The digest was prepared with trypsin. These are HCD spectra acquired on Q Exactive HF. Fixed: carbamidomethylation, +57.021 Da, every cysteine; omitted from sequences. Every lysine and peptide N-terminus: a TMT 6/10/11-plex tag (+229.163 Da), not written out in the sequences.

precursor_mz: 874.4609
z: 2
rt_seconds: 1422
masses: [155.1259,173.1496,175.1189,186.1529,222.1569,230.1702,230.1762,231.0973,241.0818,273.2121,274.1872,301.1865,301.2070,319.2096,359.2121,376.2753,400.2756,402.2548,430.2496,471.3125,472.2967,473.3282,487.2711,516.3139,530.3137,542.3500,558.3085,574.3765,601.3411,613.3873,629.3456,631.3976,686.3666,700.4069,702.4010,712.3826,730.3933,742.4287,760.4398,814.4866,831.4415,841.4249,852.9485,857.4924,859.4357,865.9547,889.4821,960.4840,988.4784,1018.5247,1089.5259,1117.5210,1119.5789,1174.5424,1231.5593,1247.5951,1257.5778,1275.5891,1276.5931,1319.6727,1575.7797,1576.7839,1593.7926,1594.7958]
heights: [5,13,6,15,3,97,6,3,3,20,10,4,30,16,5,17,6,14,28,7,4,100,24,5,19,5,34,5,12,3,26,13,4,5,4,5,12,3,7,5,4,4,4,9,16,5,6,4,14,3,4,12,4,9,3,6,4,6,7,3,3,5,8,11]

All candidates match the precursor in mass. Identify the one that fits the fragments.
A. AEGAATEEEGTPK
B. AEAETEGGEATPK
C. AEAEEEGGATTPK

The answer is A, AEGAATEEEGTPK. Looking at matched b and y ions, we get 19 for A, 7 for B and 7 for C.

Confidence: 99%
Fragment matches: 473.3282 is y2; 230.1702 is tag ion; 558.3085 is b4; 301.2070 is b1; 430.2496 is b2; 629.3456 is b5; 487.2711 is b3; 273.2121 is a1; 530.3137 is a4; 376.2753 is y1; 859.4357 is b7; 988.4784 is b8; 402.2548 is a2; 631.3976 is y4; 730.3933 is b6; 1117.5210 is b9; 1174.5424 is b10; 760.4398 is y5; 1276.5931 is b11 isotope; 1247.5951 is a11; 1275.5891 is b11; 889.4821 is y6; 712.3826 is b6-H2O; 574.3765 is y3; 960.4840 is a8; 1257.5778 is b11-H2O; 831.4415 is a7; 1119.5789 is y8; 1089.5259 is a9; 702.4010 is a6; 841.4249 is b7-H2O; 1018.5247 is y7; 613.3873 is y4-H2O; 231.0973 is int. TE; 742.4287 is y5-H2O